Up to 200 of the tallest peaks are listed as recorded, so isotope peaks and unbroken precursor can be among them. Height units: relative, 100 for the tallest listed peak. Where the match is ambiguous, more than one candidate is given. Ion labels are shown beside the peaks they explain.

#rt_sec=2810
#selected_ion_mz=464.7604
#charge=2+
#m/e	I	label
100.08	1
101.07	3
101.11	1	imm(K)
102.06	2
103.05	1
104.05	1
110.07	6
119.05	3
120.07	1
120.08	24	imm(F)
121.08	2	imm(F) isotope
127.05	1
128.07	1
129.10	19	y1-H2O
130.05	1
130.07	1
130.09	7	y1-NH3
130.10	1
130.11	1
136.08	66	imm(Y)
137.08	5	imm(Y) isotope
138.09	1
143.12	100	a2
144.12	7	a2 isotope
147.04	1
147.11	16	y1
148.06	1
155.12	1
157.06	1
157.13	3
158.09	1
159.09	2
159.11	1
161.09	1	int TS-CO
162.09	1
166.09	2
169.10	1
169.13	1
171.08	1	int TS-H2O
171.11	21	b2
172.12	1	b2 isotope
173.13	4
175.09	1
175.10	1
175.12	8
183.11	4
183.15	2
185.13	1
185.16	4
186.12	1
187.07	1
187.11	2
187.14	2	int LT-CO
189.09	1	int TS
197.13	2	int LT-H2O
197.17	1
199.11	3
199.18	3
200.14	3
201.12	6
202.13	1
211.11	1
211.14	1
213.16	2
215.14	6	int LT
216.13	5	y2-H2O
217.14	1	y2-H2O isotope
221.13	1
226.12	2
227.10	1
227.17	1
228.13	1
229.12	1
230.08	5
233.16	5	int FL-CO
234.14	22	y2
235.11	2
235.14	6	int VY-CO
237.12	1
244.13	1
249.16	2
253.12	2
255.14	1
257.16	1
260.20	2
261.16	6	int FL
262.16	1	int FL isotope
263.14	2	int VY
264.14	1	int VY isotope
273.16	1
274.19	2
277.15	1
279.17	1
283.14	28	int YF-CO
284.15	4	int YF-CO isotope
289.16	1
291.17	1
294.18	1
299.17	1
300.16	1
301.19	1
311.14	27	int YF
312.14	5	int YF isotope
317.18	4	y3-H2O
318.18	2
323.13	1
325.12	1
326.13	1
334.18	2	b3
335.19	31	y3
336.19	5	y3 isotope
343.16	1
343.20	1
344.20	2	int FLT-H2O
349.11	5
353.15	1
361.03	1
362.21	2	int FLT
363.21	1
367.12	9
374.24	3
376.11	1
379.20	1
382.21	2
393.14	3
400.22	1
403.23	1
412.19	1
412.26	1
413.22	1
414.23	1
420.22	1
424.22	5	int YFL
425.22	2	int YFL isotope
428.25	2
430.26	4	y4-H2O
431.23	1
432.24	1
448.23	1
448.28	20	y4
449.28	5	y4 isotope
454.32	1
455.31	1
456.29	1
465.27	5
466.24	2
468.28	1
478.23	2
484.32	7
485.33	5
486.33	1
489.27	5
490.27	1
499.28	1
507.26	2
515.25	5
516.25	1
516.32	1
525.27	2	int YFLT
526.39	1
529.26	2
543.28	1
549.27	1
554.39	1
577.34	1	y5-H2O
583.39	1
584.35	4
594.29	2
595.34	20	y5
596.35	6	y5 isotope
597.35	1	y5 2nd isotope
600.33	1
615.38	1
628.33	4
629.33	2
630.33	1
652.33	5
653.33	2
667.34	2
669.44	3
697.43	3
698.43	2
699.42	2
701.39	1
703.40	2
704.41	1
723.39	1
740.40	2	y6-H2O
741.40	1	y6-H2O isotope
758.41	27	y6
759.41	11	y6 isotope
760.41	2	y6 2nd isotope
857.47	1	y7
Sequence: AVYFLTSK (99%)
Mods: none | Chemical formula: C45H69N9O12 | Precursor mass error: -0.3 ppm | Intensity explained: 71% | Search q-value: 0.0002 | From protein: FACT complex subunit spt16 (dre4, Q8IRG6) | Protein positions: 77-84 | Protein's organism: Drosophila melanogaster | Precursor neutral mass: 927.506 Da | Stretches of unproven order: none

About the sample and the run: Organism: Drosophila melanogaster. Protease used: trypsin. Mass spectrometer: Q Exactive. Fragmentation method: HCD.